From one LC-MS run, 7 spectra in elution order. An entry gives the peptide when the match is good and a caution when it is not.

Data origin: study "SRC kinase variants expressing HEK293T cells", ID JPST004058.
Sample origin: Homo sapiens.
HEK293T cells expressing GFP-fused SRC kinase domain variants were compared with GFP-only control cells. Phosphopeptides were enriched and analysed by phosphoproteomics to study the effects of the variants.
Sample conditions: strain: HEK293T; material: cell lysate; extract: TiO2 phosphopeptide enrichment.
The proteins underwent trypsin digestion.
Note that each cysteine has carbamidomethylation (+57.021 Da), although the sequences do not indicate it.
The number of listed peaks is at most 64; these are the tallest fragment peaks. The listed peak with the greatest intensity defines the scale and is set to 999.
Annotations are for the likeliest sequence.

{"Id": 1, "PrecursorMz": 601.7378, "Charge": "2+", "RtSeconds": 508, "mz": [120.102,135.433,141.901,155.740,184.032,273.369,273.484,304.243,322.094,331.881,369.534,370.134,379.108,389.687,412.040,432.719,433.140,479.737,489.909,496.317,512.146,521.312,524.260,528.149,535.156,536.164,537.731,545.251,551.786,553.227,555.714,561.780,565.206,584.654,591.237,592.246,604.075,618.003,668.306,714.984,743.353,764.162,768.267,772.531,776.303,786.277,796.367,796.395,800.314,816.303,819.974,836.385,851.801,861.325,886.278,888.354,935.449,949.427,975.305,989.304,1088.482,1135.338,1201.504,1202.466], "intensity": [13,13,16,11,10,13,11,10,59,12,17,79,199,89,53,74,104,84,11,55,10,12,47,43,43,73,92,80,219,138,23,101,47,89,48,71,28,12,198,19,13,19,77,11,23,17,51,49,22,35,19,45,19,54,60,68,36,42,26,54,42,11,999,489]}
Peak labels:
| m/z | ion |
|---|---|
| 1202.466 | p |
| 379.108 | a2 |
| 668.306 | y6 |
| 389.687 | y7-H2O++ |
| 796.367 | y7 |
| 524.260 | y4 |
| 535.156 | b3 |
Peptide candidates:
  YY[+79.9663]QSGDHPR: toss-up, 45%
  Y[+79.9663]YQSGDHPR: toss-up, 45%
The site of the modification is ambiguous.

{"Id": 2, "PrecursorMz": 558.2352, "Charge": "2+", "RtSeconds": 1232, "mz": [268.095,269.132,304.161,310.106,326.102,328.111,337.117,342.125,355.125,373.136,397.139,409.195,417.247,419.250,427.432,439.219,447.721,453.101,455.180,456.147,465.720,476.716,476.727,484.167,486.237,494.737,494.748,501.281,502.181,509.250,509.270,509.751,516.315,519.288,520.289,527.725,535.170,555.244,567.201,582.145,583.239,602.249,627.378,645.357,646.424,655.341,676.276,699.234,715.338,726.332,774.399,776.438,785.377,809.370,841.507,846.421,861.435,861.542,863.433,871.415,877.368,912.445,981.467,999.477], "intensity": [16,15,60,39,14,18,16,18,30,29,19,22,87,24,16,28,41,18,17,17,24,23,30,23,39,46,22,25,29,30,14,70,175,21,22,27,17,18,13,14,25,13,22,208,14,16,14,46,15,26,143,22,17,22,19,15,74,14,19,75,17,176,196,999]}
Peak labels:
| m/z | ion |
|---|---|
| 645.357 | y5 |
| 516.315 | y4 |
| 774.399 | y6 |
| 417.247 | y3 |
| 861.435 | y7 |
| 304.161 | y2 |
| 699.234 | b6 |
| 509.250 | p-H3PO4++ |
| 373.136 | b4-H3PO4 |
| 502.181 | b5-H3PO4 |
| 453.101 | b4-H2O |
| 582.145 | b5-H2O |
Peptide candidates:
  S[+79.9663]SSEEVLER: toss-up, 50%
  SS[+79.9663]SEEVLER: toss-up, 45%
The site of the modification is ambiguous.

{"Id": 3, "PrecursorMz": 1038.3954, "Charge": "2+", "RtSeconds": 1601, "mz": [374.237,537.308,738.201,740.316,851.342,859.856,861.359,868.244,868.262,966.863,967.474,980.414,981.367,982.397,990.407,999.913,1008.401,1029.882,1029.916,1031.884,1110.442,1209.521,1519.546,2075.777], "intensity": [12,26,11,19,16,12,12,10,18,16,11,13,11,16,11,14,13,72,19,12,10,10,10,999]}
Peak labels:
| m/z | ion |
|---|---|
| 2075.777 | p |
| 1029.882 | p-NH3++ |
| 537.308 | y4 |
| 868.262 | b7 |
| 851.342 | y14-NH3++ |
| 980.414 | y7 |
| 859.856 | y14++ |
| 374.237 | y3 |
| 981.367 | y15++ |
Peptide candidates:
  NY[+79.9663]HSGNDVEAY[+79.9663]EYLNK: likely, 80%
  NY[+79.9663]HSGNDVEAYEY[+79.9663]LNK: long shot, 5%
The site of the modification is ambiguous.

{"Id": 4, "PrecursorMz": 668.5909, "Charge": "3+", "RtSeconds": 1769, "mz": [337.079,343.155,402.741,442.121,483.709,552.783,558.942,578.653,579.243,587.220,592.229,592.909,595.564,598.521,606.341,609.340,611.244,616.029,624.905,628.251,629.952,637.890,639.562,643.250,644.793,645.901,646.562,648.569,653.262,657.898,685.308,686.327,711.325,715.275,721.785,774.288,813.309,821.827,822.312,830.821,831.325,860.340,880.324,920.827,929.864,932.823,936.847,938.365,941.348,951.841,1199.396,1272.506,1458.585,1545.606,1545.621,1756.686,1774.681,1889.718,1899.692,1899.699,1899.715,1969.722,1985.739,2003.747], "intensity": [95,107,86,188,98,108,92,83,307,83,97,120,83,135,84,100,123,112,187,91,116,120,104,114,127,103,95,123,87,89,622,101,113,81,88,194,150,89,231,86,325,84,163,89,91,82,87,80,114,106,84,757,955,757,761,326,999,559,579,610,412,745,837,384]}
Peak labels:
| m/z | ion |
|---|---|
| 1774.681 | y13 |
| 1458.585 | y10 |
| 1545.621 | y11 |
| 1272.506 | y9 |
| 685.308 | y5 |
| 1889.718 | y14 |
| 2003.747 | p |
| 1756.686 | y13-H2O |
| 579.243 | y8++ |
| 822.312 | y12-NH3++ |
| 442.121 | b4-NH3 |
| 343.155 | y5++ |
| 628.251 | y9-NH3++ |
| 821.827 | y12-H2O++ |
| 936.847 | y14-NH3++ |
| 830.821 | y12++ |
Peptide candidates:
  NDNDSWDY[+79.9663]TKPY[+79.9663]LGR: near certain, 98%
Molecular formula: C81H116N22O34P2 | Calculated mass: 2002.7500 Da | Intensity explained: 43% | Residues whose order the peaks leave open: Y8-K10, P11-R15

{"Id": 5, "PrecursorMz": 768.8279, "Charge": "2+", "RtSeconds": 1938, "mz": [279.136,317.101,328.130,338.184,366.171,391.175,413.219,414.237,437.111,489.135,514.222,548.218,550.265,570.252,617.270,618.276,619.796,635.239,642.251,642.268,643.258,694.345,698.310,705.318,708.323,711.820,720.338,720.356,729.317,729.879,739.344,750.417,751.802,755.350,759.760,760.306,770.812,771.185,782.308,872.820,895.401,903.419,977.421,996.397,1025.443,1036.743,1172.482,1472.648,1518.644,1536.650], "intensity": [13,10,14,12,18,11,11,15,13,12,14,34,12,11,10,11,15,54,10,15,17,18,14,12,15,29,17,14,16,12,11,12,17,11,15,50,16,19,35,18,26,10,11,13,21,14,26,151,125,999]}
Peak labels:
| m/z | ion |
|---|---|
| 635.239 | y5 |
| 760.306 | p-NH3++ |
| 782.308 | y6 |
| 548.218 | y4 |
| 895.401 | y7 |
| 366.171 | b3 |
| 338.184 | a3 |
| 755.350 | b6 |
| 642.251 | b5 |
Peptide candidates:
  DHIM[+15.9949]EIFSTY[+79.9663]GK: likely, 80%

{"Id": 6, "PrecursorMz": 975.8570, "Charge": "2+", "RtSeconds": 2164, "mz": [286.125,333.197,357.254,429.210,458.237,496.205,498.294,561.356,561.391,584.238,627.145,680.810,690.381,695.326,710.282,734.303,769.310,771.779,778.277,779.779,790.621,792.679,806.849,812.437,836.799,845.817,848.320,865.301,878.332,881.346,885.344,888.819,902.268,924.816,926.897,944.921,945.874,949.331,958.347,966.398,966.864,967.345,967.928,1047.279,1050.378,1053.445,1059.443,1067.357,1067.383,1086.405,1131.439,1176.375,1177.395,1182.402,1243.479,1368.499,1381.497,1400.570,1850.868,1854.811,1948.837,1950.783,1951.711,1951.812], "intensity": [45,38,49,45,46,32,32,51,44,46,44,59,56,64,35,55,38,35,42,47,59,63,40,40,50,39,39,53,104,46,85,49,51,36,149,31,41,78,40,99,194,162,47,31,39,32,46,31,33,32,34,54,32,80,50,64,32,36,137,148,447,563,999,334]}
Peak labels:
| m/z | ion |
|---|---|
| 966.864 | p-H2O++ |
| 967.345 | p-NH3++ |
| 1182.402 | y9 |
| 1368.499 | y10 |
| 865.301 | y6 |
| 836.799 | y13-NH3++ |
| 888.819 | y14++ |
| 778.277 | y5 |
| 333.197 | y2 |
| 769.310 | b7 |
| 771.779 | y12++ |
| 1067.383 | y8 |
| 496.205 | b5 |
| 1086.405 | b10 |
Peptide candidates:
  SSSFSSWDDSSDSY[+79.9663]WK: toss-up, 60%
  SSSFSSWDDSSDS[+79.9663]YWK: long shot, 35%
  SSSFSSWDDSS[+79.9663]DSYWK: long shot, 5%
The site of the modification is ambiguous.

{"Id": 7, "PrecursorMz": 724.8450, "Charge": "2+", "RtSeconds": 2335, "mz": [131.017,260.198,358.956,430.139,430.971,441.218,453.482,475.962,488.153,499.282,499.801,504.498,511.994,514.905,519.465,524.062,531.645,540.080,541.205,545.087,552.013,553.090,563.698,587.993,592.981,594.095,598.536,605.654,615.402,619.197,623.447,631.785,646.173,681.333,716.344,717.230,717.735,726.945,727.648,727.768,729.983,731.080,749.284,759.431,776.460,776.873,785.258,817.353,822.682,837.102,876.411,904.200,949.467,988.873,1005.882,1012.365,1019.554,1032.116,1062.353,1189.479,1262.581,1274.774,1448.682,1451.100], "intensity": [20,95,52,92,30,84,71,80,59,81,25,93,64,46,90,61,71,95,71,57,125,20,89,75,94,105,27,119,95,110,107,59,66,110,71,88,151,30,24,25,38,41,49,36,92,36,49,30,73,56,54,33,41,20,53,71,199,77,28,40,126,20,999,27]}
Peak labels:
| m/z | ion |
|---|---|
| 1448.682 | p |
| 1019.554 | y9 |
| 1262.581 | y10 |
| 681.333 | y11++ |
| 260.198 | y2 |
| 430.139 | b3 |
| 776.460 | y6 |
| 499.282 | y4-NH3 |
| 716.344 | p-NH3++ |
| 631.785 | y10++ |
| 1189.479 | b10 |
| 759.431 | y6-NH3 |
Peptide candidates:
  SVY[+79.9663]GGEFIQQLK: very likely, 90%
Molecular formula: C63H98N15O22P | Calculated mass: 1447.6748 Da | Intensity explained: 38% | Residues whose order the peaks leave open: G4-E6, F7-Q10, L11-K12